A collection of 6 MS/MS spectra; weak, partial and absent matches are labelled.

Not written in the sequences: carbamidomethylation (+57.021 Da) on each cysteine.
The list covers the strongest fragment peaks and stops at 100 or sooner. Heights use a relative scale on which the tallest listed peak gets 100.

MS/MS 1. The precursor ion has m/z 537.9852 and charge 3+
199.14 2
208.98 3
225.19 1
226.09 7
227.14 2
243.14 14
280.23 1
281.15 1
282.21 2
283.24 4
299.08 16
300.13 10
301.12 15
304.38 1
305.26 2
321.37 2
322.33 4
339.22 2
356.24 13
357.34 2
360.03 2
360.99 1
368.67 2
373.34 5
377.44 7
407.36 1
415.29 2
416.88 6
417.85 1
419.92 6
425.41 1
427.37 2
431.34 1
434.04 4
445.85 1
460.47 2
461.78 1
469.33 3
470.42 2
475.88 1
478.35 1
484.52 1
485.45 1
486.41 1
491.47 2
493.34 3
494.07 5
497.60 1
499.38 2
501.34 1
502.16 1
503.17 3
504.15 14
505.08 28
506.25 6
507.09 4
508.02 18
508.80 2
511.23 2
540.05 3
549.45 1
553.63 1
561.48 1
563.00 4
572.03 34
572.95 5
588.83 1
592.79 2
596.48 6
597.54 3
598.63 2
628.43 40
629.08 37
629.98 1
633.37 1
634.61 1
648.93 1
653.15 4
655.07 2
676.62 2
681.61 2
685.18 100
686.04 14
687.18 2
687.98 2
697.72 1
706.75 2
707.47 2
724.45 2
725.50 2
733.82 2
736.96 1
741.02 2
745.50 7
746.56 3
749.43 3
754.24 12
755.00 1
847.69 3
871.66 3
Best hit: NQLIQRLPM[+15.9949]GAIIK picked at isotope +1
Certainty: probable, 95%
Elemental formula: C71H127N21O19S
Annotated peaks:
745.50	y7
508.02	y9^2+ +RL
572.03	y10^2+ +Q
628.43	y11^2+ +I
685.18	y12^2+ +L
243.14	b2 +NQ
356.24	b3 +L
469.33	b4 +I
357.34	b3 isotope
746.56	y7 isotope

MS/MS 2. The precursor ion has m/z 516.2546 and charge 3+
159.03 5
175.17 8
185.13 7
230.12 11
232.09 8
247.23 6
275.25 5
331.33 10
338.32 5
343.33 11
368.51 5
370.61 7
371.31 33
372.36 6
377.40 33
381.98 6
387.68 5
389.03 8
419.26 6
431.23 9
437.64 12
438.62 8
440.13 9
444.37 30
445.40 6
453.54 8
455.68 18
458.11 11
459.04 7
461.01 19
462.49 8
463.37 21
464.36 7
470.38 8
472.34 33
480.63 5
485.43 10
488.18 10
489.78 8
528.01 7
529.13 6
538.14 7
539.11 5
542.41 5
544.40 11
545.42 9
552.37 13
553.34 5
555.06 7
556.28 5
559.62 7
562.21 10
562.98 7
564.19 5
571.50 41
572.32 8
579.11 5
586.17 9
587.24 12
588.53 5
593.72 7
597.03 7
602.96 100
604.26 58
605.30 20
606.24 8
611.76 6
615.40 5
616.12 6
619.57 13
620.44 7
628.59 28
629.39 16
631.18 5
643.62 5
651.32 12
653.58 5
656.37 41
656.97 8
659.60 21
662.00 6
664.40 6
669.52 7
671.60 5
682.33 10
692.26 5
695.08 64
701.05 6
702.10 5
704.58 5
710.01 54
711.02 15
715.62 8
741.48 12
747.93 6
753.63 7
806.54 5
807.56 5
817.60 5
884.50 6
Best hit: none found

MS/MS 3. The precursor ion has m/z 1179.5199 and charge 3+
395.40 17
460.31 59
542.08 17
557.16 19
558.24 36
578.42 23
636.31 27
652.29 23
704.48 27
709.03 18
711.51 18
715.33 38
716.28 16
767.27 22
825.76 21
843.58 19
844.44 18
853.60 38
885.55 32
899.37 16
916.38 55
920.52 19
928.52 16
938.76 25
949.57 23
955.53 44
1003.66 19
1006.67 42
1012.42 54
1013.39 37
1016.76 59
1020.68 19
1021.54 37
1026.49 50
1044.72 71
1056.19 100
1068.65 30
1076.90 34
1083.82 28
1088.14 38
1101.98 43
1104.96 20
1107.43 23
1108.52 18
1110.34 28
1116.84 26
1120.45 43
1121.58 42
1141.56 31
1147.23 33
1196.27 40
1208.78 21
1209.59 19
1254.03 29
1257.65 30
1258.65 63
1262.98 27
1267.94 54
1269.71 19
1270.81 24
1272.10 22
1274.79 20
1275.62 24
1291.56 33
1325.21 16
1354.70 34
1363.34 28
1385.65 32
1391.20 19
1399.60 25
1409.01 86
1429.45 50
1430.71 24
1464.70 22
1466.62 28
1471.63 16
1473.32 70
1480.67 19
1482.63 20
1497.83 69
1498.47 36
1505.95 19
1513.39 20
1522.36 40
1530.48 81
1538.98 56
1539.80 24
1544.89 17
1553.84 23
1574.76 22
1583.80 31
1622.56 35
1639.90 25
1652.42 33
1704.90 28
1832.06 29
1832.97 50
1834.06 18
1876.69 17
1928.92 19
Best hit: GLAEGDHGFHVHQ[+0.9840]FGDNTQGCTSAGPHFNPESK
Certainty: possible, 60%
Other contenders: GLAEGDHGFHVHQFGDN[+0.9840]TQGCTSAGPHFNPESK [unlikely, 15%]; GLAEGDHGFHVHQFGDNTQ[+0.9840]GCTSAGPHFNPESK [unlikely, 5%]
Annotated peaks (top candidate):
460.31	y4
955.53	y8
1012.42	y9 +G
636.31	y12^2+ +TSA
916.38	y17^2+
1258.65	y23^2+
1429.45	y26^2+ +GFH
1497.83	y27^2+ +H
1583.80	y29^2+ +GD
1056.19	y29^3+
1021.54	b10
1120.45	b11 +V
1257.65	b12 +H
767.27	b14^2+ +Q[+0.9840]F
853.60	b16^2+ +GD
1262.98	b24^2+
1291.56	b25^2+ +G
1409.01	b27^2+ +PH
1538.98	b29^2+ +FN
1026.49	b29^3+
1652.42	b31^2+ +PE
1101.98	b31^3+
557.16	y5-NH3
1471.63	y14-NH3
1574.76	y29-H2O^2+
1254.03	b24-H2O^2+
1399.60	b27-H2O^2+
1473.32	b28-H2O^2+
652.29	a7
1013.39	y9 isotope

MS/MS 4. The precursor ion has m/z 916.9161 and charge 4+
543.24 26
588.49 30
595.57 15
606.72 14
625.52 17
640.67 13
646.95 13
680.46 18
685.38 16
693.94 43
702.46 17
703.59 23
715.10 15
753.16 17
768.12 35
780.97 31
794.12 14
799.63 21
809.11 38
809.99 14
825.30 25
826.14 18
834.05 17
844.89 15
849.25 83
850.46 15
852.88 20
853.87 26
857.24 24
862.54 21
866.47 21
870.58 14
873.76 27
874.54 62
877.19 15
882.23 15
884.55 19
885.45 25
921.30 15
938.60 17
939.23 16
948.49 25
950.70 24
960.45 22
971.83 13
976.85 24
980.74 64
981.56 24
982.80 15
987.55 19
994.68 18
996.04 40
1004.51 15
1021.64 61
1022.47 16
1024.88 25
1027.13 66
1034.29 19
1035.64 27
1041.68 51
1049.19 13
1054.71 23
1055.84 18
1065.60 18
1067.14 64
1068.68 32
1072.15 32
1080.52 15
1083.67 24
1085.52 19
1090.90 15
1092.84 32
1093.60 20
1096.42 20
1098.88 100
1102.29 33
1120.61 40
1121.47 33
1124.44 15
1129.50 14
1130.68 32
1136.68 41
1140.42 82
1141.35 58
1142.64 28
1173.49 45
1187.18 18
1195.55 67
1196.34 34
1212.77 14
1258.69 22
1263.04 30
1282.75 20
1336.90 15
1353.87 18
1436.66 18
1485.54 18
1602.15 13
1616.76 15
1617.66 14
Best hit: GLAEGDHGFHVHQFGDNTQGCTSAGPHFN[+0.9840]PESKK
Certainty: likely, 75%
Other contenders: GLAEGDHGFHVHQFGDNTQGCTSAGPHFNPESKK picked at isotope +1 [unlikely, 5%]
Annotated peaks (top candidate):
588.49	y5
703.59	y6 +N[+0.9840]
987.55	y8 +HF
1212.77	y11 +AGP
780.97	y14^2+ +CTS
1067.14	y20^2+
1140.42	y21^2+ +F
849.25	y23^3+ +HQ
996.04	y27^3+
1041.68	y28^3+ +H
543.24	b6
680.46	b7 +H
884.55	b9 +GF
1021.64	b10 +H
1120.61	b11 +V
960.45	b18^2+
1263.04	b24^2+
685.38	y6-H2O
866.47	b9-H2O
1022.47	b10 isotope
1121.47	b11 isotope

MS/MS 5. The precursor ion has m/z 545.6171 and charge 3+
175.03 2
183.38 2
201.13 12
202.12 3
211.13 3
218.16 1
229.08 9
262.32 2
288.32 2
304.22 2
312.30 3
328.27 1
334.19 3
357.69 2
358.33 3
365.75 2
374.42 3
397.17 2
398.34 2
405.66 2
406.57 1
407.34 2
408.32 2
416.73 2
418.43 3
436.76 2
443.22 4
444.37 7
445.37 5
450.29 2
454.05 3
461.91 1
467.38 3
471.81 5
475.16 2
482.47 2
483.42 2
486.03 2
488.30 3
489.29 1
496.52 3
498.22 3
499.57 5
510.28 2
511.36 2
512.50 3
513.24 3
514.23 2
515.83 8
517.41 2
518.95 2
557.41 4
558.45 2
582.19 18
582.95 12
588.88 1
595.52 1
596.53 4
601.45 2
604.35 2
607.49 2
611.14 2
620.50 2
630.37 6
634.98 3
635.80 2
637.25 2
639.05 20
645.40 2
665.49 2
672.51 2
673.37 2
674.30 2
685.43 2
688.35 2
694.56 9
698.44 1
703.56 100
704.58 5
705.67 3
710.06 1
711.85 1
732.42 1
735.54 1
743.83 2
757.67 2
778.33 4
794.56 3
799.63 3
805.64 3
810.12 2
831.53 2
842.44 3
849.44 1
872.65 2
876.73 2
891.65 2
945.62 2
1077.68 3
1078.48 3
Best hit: DLEIAKEYDLPEAK picked at isotope +1
Certainty: confident, 99%
Elemental formula: C73H116N16O26
Annotated peaks:
444.37	y4
557.41	y5 +L
672.51	y6 +D
418.43	y7^2+ +Y
582.19	y10^2+ +AKE
639.05	y11^2+ +I
703.56	y12^2+ +E
229.08	b2 +DL
358.33	b3 +E
799.63	b7
1077.68	b9 +YD
694.56	y12-H2O^2+
201.13	a2 or y2-NH3

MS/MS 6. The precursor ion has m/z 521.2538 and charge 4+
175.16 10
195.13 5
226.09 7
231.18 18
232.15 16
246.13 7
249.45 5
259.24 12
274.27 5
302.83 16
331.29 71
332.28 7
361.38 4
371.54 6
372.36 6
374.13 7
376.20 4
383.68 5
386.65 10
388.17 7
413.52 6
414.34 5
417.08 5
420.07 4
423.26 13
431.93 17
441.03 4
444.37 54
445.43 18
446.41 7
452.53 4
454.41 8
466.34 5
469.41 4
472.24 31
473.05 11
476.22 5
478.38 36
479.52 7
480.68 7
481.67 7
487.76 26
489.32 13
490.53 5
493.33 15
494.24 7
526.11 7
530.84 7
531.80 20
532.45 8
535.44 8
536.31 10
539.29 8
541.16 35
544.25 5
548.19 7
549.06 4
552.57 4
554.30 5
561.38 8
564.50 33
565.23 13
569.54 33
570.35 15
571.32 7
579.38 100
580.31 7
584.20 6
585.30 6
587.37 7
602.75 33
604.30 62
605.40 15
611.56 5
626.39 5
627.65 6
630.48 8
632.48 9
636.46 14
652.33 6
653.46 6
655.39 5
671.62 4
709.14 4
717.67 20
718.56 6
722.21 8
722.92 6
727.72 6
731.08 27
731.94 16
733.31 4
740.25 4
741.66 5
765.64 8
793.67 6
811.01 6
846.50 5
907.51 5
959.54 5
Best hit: EFDKKYNPTW[+31.9898]HCIVGR
Certainty: probable, 90%
Elemental formula: C93H136N26O27S
Annotated peaks:
175.16	y1 +R
331.29	y3 +VG
444.37	y4 +I
604.30	y5 +C
302.83	y5^2+
959.54	y7 +W[+31.9898]H
579.38	y9^2+ +PT
386.65	y9^3+
636.46	y10^2+ +N
717.67	y11^2+ +Y
564.50	y13^3+ +KK
602.75	y14^3+ +D
259.24	b2-H2O
731.08	b11-H2O^2+
445.43	y4 isotope
605.40	y5 isotope

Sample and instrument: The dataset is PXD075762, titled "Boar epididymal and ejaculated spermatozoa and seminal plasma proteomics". The material is from Sus scrofa domesticus. The peptides result from digestion with trypsin. Acquisition details: instrument LTQ Orbitrap Velos, fragmentation CID. Fragment masses are of low resolution, good to about 0.5 m/z.